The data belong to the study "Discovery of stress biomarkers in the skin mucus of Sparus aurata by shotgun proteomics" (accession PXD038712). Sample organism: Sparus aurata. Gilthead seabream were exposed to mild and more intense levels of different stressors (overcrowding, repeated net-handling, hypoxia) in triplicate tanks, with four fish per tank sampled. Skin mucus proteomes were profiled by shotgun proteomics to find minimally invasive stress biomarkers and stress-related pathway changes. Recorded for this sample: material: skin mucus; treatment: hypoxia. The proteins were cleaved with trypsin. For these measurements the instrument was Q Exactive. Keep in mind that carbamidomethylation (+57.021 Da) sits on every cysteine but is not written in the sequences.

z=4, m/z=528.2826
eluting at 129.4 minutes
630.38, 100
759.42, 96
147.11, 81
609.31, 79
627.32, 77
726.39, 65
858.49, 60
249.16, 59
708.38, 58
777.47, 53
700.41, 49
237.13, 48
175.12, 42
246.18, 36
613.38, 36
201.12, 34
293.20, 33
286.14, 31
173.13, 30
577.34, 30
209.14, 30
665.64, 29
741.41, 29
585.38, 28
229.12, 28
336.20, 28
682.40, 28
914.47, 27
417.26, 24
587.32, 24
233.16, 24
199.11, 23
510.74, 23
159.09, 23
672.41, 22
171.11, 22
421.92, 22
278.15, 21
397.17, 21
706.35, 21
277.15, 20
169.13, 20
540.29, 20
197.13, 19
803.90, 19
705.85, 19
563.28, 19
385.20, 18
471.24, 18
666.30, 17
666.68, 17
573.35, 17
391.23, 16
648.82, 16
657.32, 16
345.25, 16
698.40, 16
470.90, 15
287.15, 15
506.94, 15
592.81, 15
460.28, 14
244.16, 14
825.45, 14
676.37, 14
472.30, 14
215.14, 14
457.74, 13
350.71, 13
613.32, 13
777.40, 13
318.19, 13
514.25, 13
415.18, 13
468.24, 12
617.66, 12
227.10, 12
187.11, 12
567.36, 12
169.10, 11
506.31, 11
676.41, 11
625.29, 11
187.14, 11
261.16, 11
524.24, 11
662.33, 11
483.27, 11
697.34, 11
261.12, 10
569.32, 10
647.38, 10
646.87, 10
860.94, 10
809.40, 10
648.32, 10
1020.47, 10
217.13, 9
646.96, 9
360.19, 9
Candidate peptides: {"LFRPVSPEGNVHTLGDLMK": "99%"}
Modifications: none
Molecular formula: C94H152N26O27S
Calculated mass: 2109.1041 Da
Mass error: -1.3 ppm
Matched intensity: 25%
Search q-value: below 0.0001
Source protein: Autophagy protein 5 (ATG5, A0A671VL00)
Position in protein: 202-220
Protein's organism: Sparus aurata
Neutral mass: 2109.101 Da
Peak assignments: {"y1": 147.11, "a2": 233.16, "y2-NH3": 261.12, "b2": 261.16, "y2": 278.15, "internal LGD": 286.14, "b6++": 350.71, "y3": 391.23, "b3": 417.26, "y8++": 457.74, "y13+++": 470.90, "y13+++ isotope": 471.24, "y5": 563.28, "a5": 585.38, "y11++": 592.81, "b5": 613.38, "y12-H2O++": 648.32, "y12++": 657.32, "a6": 672.41, "y6": 676.37, "b6-H2O": 682.40, "y13-NH3++": 697.34, "b6": 700.41, "y13++": 705.85, "y13++ isotope": 706.35, "y8": 914.47}